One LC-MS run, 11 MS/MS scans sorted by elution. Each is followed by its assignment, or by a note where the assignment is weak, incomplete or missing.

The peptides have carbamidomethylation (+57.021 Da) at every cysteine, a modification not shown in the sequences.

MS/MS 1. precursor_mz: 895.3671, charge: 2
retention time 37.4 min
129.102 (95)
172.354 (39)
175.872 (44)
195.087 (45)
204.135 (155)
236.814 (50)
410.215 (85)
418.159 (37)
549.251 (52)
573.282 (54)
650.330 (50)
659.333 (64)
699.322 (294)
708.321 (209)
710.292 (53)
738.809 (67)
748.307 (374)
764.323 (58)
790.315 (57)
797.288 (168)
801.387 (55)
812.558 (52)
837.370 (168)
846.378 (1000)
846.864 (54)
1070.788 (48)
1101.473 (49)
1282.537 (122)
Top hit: SKGHYEVTGS[Phospho]DDETGK
Probability correct: 80%
Alternatives: SKGHYEVT[Phospho]GSDDETGK (confidence 15%)
Localization is not certain.
Ion assignments (top candidate): y1-H2O at 129.102, internal GH at 195.087, y2 at 204.135, b4 at 410.215, y5 at 549.251, b5 at 573.282, y14-H3PO4^2+ at 738.809, y8-H3PO4 at 790.315, b7 at 801.387, p-H3PO4^2+ at 846.378, y12-H3PO4 at 1282.537

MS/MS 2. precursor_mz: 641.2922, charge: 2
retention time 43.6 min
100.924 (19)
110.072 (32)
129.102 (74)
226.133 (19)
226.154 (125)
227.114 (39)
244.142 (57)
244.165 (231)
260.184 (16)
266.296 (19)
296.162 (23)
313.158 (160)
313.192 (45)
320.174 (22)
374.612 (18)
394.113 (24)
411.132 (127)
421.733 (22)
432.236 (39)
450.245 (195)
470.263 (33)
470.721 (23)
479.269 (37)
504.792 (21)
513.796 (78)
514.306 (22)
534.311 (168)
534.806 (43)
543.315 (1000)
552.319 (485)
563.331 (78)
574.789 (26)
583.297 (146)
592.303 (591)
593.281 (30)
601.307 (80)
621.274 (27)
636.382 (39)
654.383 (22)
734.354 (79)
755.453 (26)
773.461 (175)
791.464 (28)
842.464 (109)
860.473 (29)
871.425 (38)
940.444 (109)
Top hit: SRS[Phospho]PIIHS[Phospho]PK
Probability correct: 99%
Chemical formula: C49H86N16O20P2
Ion assignments: immonium H at 110.072, y1-H2O at 129.102, b2-H2O at 226.133, y2-H2O at 226.154, b2-NH3 at 227.114, b2 at 244.142, y2 at 244.165, b3-H3PO4 at 313.158, y3-H3PO4 at 313.192, b3-NH3 at 394.113, b3 at 411.132, y4-H3PO4 at 450.245, b8-H3PO4^2+ at 470.721, y5-H3PO4 at 563.331, p-H3PO4^2+ at 592.303, a5 at 593.281, b5 at 621.274, b6-H3PO4 at 636.382, b6 at 734.354, y7-H3PO4 at 773.461, b7 at 871.425, b8-H3PO4 at 940.444

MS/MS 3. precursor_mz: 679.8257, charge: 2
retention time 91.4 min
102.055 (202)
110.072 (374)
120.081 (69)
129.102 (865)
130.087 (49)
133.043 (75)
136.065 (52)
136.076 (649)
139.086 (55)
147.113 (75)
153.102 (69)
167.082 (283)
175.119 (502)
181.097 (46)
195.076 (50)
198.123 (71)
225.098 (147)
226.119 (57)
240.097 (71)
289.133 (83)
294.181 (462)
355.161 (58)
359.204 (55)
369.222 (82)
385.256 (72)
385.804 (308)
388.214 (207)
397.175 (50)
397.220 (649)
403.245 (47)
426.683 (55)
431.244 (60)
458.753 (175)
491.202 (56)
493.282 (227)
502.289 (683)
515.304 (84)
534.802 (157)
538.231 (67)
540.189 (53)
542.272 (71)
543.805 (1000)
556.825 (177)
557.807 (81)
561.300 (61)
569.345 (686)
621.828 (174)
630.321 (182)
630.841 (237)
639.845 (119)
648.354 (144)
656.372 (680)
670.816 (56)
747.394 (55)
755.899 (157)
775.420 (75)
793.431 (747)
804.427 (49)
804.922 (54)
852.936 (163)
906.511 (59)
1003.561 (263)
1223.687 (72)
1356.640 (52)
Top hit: SST[Phospho]PLHSPSPIR
Probability correct: 90%
Alternatives: S[Phospho]STPLHSPSPIR (confidence 5%)
Localization is not certain.
Chemical formula: C55H92N17O21P
Ion assignments (top candidate): immonium H at 110.072, y1 at 175.119, internal HS at 225.098, b4-H3PO4 at 355.161, y3 at 385.256, y7-H2O^2+ at 388.214, y7^2+ at 397.220, y9-H2O^2+ at 493.282, y9^2+ at 502.289, y10-H3PO4^2+ at 543.805, y5 at 569.345, p-H3PO4^2+ at 630.841, y6 at 656.372, p-H2O^2+ at 670.816, y7-H2O at 775.420, y7 at 793.431, y8 at 906.511, y9 at 1003.561

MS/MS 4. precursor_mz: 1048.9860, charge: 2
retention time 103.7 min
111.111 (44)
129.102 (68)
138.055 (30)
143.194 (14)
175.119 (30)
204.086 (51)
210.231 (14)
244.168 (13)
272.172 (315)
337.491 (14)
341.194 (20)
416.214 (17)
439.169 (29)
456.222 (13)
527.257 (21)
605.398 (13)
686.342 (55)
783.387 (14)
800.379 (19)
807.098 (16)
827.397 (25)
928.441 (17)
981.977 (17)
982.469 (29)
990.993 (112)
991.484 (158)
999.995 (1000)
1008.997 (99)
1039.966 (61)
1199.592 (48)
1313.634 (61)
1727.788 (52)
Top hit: KGTENGVNGTLTSNVADS[Phospho]PR
Probability correct: 99%
Chemical formula: C81H138N27O36P
Ion assignments: y1 at 175.119, y2 at 272.172, y3-H3PO4 at 341.194, b4 at 416.214, y3 at 439.169, y4-H3PO4 at 456.222, y5-H3PO4 at 527.257, b7 at 686.342, b8 at 800.379, y8-H3PO4 at 827.397, y9-H3PO4 at 928.441, p-H3PO4^2+ at 999.995, p-H2O^2+ at 1039.966, y12-H3PO4 at 1199.592, y13-H3PO4 at 1313.634, b18-H3PO4 at 1727.788

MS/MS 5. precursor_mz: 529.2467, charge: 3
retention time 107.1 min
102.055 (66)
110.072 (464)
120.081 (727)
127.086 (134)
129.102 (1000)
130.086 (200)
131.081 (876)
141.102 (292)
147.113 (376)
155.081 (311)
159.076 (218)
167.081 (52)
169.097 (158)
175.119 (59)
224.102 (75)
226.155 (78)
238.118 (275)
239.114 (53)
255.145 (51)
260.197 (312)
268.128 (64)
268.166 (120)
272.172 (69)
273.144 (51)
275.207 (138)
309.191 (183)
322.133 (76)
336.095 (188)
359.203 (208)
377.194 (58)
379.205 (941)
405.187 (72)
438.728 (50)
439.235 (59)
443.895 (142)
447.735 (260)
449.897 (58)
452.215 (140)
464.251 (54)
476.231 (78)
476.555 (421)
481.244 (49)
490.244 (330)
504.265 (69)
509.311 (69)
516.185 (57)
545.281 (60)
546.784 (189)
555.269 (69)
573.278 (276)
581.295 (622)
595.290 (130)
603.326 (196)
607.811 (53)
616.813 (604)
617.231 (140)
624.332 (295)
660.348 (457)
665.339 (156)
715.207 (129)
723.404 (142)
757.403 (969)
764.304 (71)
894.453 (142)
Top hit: SAPAS[Phospho]PTHPGLMSPR
Probability correct: 99%
Chemical formula: C64H105N20O23PS
Ion assignments: immonium H at 110.072, internal PG-CO at 127.086, a2 at 131.081, internal AP-CO at 141.102, internal PG at 155.081, b2 at 159.076, internal AP at 169.097, y1 at 175.119, b3-H2O at 238.118, internal TH at 239.114, y2-NH3 at 255.145, internal PGL at 268.166, y2 at 272.172, internal PAS[Phospho] at 336.095, y3 at 359.203, y7^2+ at 379.205, y8-H2O^2+ at 438.728, y8^2+ at 447.735, y13^3+ at 476.555, y4 at 490.244, y10^2+ at 546.784, y11-H3PO4^2+ at 581.295, y5 at 603.326, y12-H3PO4^2+ at 616.813, y6 at 660.348, y13-H3PO4^2+ at 665.339, y7 at 757.403, y8 at 894.453

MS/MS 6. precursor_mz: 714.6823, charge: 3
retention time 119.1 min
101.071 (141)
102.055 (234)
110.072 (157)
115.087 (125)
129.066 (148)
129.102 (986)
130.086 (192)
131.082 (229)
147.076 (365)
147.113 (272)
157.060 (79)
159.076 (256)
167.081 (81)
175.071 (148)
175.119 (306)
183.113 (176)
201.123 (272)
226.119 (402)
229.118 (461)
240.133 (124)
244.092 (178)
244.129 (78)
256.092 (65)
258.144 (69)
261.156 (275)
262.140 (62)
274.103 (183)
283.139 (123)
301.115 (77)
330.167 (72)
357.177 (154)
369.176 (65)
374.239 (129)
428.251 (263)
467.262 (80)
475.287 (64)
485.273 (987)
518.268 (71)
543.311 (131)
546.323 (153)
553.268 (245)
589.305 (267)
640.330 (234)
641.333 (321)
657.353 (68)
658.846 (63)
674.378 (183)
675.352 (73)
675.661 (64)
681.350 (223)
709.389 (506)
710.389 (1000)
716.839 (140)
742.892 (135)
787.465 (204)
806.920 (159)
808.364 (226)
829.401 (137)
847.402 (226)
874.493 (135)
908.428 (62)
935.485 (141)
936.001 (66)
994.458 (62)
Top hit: SSSGLQSSRS[Phospho]NPSIQATLNK
Probability correct: 35%
Alternatives: SSSGLQS[Phospho]SRSNPSIQATLNK (confidence 30%); SSSGLQSS[Phospho]RSNPSIQATLNK (confidence 20%)
Localization is not certain.
Ion assignments (top candidate): immonium Q at 101.071, y1-H2O at 129.102, y1-NH3 at 130.086, y2^2+ at 131.082, a2 at 147.076, y1 at 147.113, b2-H2O at 157.060, b2 at 175.071, internal SGL-H2O at 240.133, b3-H2O at 244.092, y2-NH3 at 244.129, internal SGL at 258.144, y2 at 261.156, b4-H2O at 301.115, y3 at 374.239, y4 at 475.287, y5 at 546.323, y6-NH3 at 657.353, y6 at 674.378, y14-H3PO4^2+ at 742.892, y7 at 787.465, y15-H3PO4^2+ at 806.920, y15-NH3^2+ at 847.402, y8 at 874.493, y18-H3PO4^2+ at 935.485

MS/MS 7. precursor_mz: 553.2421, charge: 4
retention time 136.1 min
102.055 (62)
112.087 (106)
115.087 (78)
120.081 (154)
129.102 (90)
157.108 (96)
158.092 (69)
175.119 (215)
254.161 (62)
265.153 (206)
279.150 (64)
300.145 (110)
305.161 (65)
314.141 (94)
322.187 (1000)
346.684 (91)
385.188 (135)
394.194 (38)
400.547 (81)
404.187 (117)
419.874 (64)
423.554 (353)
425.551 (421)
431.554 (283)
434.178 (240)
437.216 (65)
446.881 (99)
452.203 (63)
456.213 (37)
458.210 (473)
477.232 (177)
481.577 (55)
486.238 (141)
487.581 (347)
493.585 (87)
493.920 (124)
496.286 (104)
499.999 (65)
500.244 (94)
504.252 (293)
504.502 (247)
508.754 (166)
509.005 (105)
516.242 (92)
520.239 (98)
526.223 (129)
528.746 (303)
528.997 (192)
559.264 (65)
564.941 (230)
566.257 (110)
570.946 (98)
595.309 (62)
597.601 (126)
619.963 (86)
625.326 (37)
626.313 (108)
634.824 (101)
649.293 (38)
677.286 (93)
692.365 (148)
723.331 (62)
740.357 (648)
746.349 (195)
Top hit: RPLEEDFRRS[Phospho]PT[Phospho]EDFR
Probability correct: 99%
Chemical formula: C88H138N28O35P2
Ion assignments: immonium E at 102.055, immonium R-NH3 at 112.087, immonium F at 120.081, y1-H2O at 157.108, y1-NH3 at 158.092, y1 at 175.119, b2 at 254.161, y2-NH3 at 305.161, y2 at 322.187, b9^3+ at 400.547, y3 at 437.216, b10^3+ at 456.213, b4 at 496.286, p-H3PO4^4+ at 528.746, p-H3PO4^4+ isotope at 528.997, y4 at 566.257, b5 at 625.326, b10-H3PO4^2+ at 634.824, y5-H3PO4 at 649.293, b6-NH3 at 723.331, b6 at 740.357, y6-H3PO4 at 746.349

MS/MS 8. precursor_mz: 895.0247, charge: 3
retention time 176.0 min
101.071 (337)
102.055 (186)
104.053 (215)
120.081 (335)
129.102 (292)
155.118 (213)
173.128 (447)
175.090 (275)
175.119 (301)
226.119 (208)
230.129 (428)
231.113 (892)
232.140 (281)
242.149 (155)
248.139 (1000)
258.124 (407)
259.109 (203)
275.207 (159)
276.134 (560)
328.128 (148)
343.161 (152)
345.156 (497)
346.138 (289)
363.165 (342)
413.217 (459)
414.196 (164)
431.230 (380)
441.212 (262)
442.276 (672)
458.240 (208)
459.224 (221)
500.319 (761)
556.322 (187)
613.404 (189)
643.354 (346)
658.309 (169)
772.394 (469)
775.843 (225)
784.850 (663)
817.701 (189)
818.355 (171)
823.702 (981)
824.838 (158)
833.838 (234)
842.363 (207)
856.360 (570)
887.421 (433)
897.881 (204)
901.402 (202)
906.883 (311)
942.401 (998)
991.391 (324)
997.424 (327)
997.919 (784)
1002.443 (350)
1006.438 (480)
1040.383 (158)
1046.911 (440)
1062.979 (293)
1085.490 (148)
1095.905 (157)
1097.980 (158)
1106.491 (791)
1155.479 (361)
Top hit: QFSIQAEDERES[Phospho]T[Phospho]DDESNPLGR
Probability correct: 99%
Chemical formula: C102H161N31O50P2
Ion assignments: a1 at 101.071, immonium E at 102.055, immonium F at 120.081, y1 at 175.119, y2 at 232.140, a2 at 248.139, b2-H2O at 258.124, b2-NH3 at 259.109, b2 at 276.134, b3-H2O at 345.156, b3-NH3 at 346.138, b3 at 363.165, y4 at 442.276, b4-H2O at 458.240, b4-NH3 at 459.224, y5 at 556.322, y6 at 643.354, y7 at 772.394, y14-H3PO4^2+ at 833.838, y8 at 887.421, b8-H2O at 901.402, y17-H3PO4^2+ at 991.391, y9 at 1002.443, y17^2+ at 1040.383, y10-H3PO4 at 1085.490, y18-NH3^2+ at 1095.905, y20-H3PO4^2+ at 1155.479

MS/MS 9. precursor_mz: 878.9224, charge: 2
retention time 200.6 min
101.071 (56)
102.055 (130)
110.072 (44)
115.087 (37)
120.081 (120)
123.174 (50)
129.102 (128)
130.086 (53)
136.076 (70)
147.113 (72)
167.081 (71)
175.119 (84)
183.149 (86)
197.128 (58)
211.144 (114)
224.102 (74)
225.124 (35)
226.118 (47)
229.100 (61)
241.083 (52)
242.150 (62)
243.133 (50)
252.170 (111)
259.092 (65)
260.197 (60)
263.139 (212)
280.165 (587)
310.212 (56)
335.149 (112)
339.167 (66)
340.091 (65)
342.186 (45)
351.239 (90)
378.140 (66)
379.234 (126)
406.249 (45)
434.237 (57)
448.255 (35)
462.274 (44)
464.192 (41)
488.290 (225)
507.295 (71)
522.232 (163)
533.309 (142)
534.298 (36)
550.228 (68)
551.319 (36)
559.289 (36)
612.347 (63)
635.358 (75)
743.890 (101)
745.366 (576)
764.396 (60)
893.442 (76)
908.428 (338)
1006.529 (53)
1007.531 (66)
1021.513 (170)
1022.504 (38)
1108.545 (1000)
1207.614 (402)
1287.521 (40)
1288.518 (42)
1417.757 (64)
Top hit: ATS[Phospho]PLVSLYPALECR
Probability correct: 95%
Chemical formula: C74H122N19O26PS
Ion assignments: immonium E at 102.055, immonium Y at 136.076, y1 at 175.119, internal PL-CO at 183.149, internal PL at 211.144, internal LE-H2O at 225.124, internal LE at 243.133, internal PLV at 310.212, y2 at 335.149, b4-H3PO4 at 339.167, b3 at 340.091, internal S[Phospho]PL at 378.140, y3 at 464.192, a5 at 522.232, b5 at 550.228, b6-H3PO4 at 551.319, y13-H3PO4^2+ at 743.890, y6 at 745.366, y7 at 908.428, y8 at 1021.513, y9 at 1108.545, y10 at 1207.614, y12 at 1417.757

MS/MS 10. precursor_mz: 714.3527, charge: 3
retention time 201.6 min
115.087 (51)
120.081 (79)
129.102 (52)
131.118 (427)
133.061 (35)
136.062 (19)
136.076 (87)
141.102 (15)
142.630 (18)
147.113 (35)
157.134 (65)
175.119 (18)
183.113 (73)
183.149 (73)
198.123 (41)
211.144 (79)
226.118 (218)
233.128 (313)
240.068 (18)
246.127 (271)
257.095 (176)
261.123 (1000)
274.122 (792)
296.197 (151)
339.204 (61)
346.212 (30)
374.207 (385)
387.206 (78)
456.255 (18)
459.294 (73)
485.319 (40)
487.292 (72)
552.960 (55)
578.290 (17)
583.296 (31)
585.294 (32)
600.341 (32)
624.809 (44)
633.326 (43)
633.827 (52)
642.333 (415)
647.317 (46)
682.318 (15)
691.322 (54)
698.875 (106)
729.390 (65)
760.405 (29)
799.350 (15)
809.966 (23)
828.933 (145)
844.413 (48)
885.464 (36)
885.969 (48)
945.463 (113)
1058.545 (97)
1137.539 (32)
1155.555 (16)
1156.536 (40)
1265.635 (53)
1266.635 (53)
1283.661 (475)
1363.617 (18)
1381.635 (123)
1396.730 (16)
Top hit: LCLPYIPQLTDEDRLS[Phospho]K
Probability correct: 99%
Chemical formula: C91H150N23O32PS
Ion assignments: y1-H2O at 129.102, immonium Y at 136.076, y1 at 147.113, internal LP-CO at 183.149, internal PQ-CO at 198.123, internal LP at 211.144, internal PQ at 226.118, internal PY-CO at 233.128, a2 at 246.127, internal PY at 261.123, b2 at 274.122, internal IPQ at 339.204, internal LPY at 374.207, b3 at 387.206, y4-H3PO4 at 485.319, internal LPYI at 487.292, y4 at 583.296, y5-H3PO4 at 600.341, y11-H3PO4^2+ at 642.333, b5 at 647.317, y11-H2O^2+ at 682.318, y11^2+ at 691.322, y12-H3PO4^2+ at 698.875, y6-H3PO4 at 729.390, b6 at 760.405, y14-H3PO4^2+ at 828.933, y7-H3PO4 at 844.413, y8-H3PO4 at 945.463, y9-H3PO4 at 1058.545, y11-H3PO4 at 1283.661, y11-H2O at 1363.617, y11 at 1381.635

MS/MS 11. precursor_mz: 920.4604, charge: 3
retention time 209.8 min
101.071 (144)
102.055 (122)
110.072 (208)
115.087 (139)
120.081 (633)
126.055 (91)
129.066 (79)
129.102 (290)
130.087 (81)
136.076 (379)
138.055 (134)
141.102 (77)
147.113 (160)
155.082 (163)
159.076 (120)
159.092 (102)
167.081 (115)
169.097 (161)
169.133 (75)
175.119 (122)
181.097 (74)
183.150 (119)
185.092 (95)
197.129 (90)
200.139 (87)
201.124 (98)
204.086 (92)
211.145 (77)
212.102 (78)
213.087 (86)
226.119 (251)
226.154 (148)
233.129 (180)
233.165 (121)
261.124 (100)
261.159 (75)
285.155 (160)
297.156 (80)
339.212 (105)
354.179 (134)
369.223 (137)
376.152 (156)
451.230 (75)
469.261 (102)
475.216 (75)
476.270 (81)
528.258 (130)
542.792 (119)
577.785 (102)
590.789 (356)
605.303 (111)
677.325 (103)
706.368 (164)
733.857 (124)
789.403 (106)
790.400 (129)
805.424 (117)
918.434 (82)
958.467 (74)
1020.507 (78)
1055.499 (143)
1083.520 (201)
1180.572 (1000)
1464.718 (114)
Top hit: LPKS[Phospho]PPYTAFLGNLPYDVTEESIK
Probability correct: 85%
Alternatives: LPKSPPYT[Phospho]AFLGNLPYDVTEESIK (confidence 10%)
Localization is not certain.
Chemical formula: C125H192N27O41P
Ion assignments (top candidate): immonium E at 102.055, immonium F at 120.081, y1-H2O at 129.102, y1-NH3 at 130.087, immonium Y at 136.076, y1 at 147.113, a2 at 183.150, internal VT at 201.124, b2 at 211.145, internal PK at 226.154, internal PY-CO at 233.129, internal FL-CO at 233.165, internal PY at 261.124, internal FL at 261.159, internal LGN at 285.155, internal PYD at 376.152, b9-H3PO4^2+ at 469.261, internal PYDV at 475.216, y4 at 476.270, b10-H3PO4^2+ at 542.792, y10^2+ at 590.789, internal PPYTAF at 677.325, y6 at 706.368, b13^2+ at 733.857, y14^2+ at 789.403, b14^2+ at 790.400, y7 at 805.424, y9 at 1083.520, y10 at 1180.572, y13 at 1464.718

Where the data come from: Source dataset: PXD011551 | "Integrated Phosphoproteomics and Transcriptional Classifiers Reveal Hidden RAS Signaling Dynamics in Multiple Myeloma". Sample origin: Homo sapiens. Experimental condition: health: multiple myeloma; strain: AMO-1; extract: phosphopeptide enrichment (Fe3+-IMAC). Proteins were subjected to digestion with trypsin. The measurements used Q Exactive Plus as the mass spectrometer and HCD for fragmentation.